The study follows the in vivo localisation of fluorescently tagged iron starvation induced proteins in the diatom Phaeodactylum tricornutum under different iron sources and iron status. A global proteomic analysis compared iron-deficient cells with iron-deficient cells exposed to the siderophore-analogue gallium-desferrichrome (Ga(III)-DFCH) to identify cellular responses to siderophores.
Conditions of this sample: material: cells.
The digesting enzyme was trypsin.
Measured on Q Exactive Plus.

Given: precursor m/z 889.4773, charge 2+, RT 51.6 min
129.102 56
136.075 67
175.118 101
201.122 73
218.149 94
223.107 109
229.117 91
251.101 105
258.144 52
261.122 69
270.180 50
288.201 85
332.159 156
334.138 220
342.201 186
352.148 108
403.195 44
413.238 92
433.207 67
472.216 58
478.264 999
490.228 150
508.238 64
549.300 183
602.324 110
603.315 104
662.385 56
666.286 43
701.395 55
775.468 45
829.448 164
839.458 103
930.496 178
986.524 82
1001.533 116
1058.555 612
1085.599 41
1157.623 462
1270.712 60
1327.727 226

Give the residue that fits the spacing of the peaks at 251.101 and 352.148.
Delta = 101.047; match: threonine (T) (residue mass 101.048).

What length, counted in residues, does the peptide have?
It has 18 residues.

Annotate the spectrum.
{"175.118": "y1", "288.201": "y2", "602.324": "y5", "701.395": "y6", "829.448": "y8", "930.496": "y9", "1001.533": "y10", "1058.555": "y11", "1157.623": "y12", "1270.712": "y13", "1327.727": "y14", "251.101": "b2", "352.148": "b3", "508.238": "b5", "334.138": "b3-H2O", "433.207": "b4-H2O", "490.228": "b5-H2O", "603.315": "b6-H2O", "223.107": "a2", "201.122": "int(TV)", "258.144": "int(TVG)", "270.180": "int(VGI)", "136.075": "Imm-Y"}

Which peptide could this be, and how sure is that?
SYTVGIVGATGAVGQEIR (99%)

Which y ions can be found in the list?
y1, y2, y5, y6, y8, y9, y10, y11, y12, y13 and y14.

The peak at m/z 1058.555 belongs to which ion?
Ion: y11. m/z: 1058.555. Corresponds to the last 11 residues (GATGAVGQEIR), charge 1+.

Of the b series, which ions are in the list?
b2, b3 and b5.